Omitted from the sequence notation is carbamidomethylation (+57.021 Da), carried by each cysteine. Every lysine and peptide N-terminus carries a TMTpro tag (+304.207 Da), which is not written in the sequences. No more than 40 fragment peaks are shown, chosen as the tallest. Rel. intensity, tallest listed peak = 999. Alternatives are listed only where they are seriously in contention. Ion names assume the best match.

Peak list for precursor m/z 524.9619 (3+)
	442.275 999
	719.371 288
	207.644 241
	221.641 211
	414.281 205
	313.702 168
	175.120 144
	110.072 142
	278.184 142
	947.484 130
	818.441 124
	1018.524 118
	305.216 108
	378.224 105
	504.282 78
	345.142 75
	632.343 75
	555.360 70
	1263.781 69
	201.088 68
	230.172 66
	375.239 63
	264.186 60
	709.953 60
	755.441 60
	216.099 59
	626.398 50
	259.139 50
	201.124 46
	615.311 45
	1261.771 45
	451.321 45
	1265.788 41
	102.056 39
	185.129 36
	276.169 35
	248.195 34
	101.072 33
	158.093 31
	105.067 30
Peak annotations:
  175.120 y1
  276.169 y2
  375.239 y3
  504.282 y4
  632.343 y5
  719.371 y6
  818.441 y7
  947.484 y8
  1018.524 y9
  442.275 b1
  221.641 b1²⁺
  555.360 b2
  278.184 b2²⁺
  626.398 b3
  313.702 b3²⁺
  755.441 b4
  378.224 b4²⁺
  158.093 y1-NH3
  259.139 y2-NH3
  615.311 y5-NH3
  414.281 a1
  185.129 internal-IA
  201.088 internal-AE
  201.124 internal-VT
  216.099 internal-SQ
  345.142 internal-SQE
  101.072 Q immonium
  102.056 E immonium
  110.072 H immonium
  305.216 tag ion
First choice: HIAEVSQEVTR 0.99
Modified residues: only the fixed ones
Monoisotopic mass: 1571.8592 Da
Cleavages seen: 10 of 10
From protein: Syntaxin-binding protein 1 (Stxbp1, O08599)

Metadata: Sample: Mus musculus. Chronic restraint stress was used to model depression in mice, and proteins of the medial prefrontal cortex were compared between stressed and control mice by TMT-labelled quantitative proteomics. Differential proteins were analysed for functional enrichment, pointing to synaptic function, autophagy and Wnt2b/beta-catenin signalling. Conditions of this sample: material: medial prefrontal cortex. The proteins underwent trypsin digestion. Recorded on Orbitrap Fusion Lumos.